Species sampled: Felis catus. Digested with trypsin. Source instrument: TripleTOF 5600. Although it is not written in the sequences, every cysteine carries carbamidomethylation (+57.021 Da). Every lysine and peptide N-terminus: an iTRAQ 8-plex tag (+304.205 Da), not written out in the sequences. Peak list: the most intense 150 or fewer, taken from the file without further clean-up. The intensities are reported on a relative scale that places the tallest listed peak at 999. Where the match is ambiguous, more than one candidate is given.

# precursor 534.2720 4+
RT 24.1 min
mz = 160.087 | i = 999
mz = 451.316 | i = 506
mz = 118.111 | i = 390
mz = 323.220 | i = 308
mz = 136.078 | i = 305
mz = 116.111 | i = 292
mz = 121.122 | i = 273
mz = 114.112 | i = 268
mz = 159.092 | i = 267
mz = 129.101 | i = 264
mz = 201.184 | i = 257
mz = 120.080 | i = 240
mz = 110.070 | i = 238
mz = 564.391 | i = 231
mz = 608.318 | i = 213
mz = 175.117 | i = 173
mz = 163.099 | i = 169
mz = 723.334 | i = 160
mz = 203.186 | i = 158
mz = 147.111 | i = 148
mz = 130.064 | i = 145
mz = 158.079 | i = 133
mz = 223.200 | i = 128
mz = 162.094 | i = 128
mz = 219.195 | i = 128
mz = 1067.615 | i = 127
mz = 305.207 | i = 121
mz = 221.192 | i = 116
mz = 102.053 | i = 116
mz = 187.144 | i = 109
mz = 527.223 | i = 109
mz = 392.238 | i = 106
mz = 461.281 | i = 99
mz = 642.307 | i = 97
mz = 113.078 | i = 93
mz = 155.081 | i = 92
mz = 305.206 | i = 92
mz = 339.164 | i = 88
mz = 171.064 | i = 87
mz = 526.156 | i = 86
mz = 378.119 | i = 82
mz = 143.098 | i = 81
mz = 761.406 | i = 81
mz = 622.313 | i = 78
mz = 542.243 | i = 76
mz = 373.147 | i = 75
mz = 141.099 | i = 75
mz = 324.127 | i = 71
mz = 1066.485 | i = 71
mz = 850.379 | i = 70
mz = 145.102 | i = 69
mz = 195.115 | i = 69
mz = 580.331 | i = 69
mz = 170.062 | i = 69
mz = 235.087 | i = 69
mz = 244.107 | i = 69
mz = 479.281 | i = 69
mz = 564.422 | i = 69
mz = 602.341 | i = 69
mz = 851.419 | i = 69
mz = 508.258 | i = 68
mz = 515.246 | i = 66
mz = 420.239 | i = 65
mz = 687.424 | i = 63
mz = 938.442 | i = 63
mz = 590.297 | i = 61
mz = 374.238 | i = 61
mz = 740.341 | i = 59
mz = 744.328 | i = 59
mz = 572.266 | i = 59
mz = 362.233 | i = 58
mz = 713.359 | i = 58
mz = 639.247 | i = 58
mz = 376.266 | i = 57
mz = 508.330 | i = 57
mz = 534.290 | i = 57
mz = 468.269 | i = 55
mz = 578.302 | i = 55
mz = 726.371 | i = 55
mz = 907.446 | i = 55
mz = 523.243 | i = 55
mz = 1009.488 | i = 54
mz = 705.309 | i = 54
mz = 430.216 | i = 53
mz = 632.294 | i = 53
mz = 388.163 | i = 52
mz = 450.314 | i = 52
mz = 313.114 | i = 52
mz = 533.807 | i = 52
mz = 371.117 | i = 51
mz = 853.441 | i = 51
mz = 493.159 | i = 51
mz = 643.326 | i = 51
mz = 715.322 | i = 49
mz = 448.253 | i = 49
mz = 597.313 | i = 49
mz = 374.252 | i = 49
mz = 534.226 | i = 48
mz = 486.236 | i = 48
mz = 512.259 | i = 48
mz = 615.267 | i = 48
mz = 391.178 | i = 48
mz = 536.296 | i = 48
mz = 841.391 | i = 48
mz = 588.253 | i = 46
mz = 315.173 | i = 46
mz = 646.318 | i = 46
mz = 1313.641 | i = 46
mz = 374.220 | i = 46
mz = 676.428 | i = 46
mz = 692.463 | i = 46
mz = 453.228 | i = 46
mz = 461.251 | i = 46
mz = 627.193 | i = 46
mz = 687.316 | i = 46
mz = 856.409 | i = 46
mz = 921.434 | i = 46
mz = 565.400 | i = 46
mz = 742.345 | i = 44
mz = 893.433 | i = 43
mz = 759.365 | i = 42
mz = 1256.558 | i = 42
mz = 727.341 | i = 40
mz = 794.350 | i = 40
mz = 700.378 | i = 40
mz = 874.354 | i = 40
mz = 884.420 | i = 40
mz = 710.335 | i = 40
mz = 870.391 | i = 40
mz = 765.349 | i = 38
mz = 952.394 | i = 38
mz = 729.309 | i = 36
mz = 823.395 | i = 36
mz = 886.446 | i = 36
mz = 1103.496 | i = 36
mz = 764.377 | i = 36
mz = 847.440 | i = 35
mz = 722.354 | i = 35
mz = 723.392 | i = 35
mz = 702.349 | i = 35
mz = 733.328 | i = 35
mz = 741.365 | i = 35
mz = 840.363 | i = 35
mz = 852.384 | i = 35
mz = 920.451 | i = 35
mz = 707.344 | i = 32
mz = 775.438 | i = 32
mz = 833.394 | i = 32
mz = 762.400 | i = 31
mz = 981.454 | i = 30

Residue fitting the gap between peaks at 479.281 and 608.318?
A gap of 129.037 fits glutamate (E), residue mass 129.043.

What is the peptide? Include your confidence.
- SSEDQSM[Oxidation]GNWQIK | 95%

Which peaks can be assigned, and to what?
451.316 y1, 564.391 y2, 692.463 y3, 392.238 b1, 479.281 b2, 608.318 b3, 723.334 b4, 851.419 b5, 938.442 b6, 1256.558 b9, 590.297 b3-18, 833.394 b5-18, 580.331 a3, 102.053 imm. E, 159.092 imm. W, 114.112 reporter, 116.111 reporter, 118.111 reporter, 121.122 reporter

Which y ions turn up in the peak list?
y1, y2 and y3.

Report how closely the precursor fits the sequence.
Using the theoretical m/z of 534.2728, one obtains an error of -1.5 ppm.

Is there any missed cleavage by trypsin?
Missed cleavages: none.

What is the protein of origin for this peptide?
Lamin A/C (LMNA, A0ABI7X951), residues 458 to 470.